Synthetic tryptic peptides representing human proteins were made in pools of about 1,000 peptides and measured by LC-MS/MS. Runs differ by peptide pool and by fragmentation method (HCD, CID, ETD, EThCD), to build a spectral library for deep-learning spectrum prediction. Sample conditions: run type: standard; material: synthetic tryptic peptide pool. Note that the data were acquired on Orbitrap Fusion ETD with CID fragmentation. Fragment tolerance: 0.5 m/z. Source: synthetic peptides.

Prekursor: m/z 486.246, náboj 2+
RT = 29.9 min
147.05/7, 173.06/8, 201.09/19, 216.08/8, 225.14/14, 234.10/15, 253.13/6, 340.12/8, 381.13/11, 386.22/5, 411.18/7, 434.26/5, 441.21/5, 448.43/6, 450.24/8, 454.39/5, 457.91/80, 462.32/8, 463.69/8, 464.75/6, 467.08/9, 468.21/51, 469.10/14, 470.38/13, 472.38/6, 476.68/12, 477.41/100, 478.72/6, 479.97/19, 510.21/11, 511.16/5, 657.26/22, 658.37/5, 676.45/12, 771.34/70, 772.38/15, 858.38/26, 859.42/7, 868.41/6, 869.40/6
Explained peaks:
147.05  y1 +K
381.13  y3 +SF
510.21  y4 +E
657.26  y5 +F
771.34  y6 +N
386.22  y6²⁺
858.38  y7 +S
201.09  b2 +LS
462.32  b4 +NF
173.06  a2
434.26  a4
477.41  precursor-H2O²⁺
511.16  y4 isotope
658.37  y5 isotope
772.38  y6 isotope
859.42  y7 isotope
Proposed peptide: LSNFESFK (99%)
Matched intensity: 50%; Cleavages seen: 6 of 7; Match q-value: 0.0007; Observed mass: 970.477 Da; Peptide ends: one end was not made by the enzyme; Stretches of unproven order: S6-F7